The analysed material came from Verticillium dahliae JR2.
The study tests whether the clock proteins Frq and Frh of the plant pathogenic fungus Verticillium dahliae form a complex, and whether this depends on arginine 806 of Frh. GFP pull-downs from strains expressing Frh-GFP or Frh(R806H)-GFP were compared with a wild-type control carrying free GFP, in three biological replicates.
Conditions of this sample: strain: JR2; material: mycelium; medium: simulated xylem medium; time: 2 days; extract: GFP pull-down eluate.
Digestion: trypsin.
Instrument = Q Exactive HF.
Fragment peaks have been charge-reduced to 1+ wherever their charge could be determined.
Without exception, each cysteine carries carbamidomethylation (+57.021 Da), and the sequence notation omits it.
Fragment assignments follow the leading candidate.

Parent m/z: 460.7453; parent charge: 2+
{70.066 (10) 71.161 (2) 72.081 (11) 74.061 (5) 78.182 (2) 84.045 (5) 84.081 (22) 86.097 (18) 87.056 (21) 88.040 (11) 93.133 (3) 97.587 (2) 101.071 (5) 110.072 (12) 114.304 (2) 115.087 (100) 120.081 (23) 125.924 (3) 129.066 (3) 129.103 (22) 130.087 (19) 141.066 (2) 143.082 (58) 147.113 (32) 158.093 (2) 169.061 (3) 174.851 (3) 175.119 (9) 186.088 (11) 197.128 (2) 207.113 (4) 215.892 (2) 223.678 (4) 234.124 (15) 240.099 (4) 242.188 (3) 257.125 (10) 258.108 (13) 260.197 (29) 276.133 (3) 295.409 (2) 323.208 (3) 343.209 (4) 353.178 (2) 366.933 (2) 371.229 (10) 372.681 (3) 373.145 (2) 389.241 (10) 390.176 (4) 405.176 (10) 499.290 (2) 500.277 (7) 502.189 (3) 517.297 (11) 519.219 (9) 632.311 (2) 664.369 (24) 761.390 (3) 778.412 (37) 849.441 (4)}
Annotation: {"147.113": "y1 +K", "260.197": "y2 +I", "389.241": "y3 +E", "517.297": "y4 +Q", "664.369": "y5 +F", "778.412": "y6 +N", "849.441": "y7 +A", "143.082": "b2 +AA", "257.125": "b3 +N", "129.103": "y1-H2O", "130.087": "y1-NH3", "242.188": "y2-H2O", "371.229": "y3-H2O", "499.290": "y4-H2O", "500.277": "y4-NH3", "761.390": "y6-NH3", "240.099": "b3-NH3", "115.087": "a2", "158.093": "AN-CO internal", "186.088": "AN internal", "258.108": "QE internal", "276.133": "FQ internal", "390.176": "NFQ internal", "405.176": "FQE internal", "519.219": "NFQE internal", "84.045": "imm. E-H2O", "84.081": "imm. K-NH3", "86.097": "imm. L/I", "87.056": "imm. N", "101.071": "imm. Q", "120.081": "imm. F"}
Sequences that fit:
  AANFQEIK, 0.99
PTMs: none
Formula: C41H65N11O13
Calculated monoisotopic mass: 919.4763 Da
Matched intensity: 80%
Residues the ladder does not order: none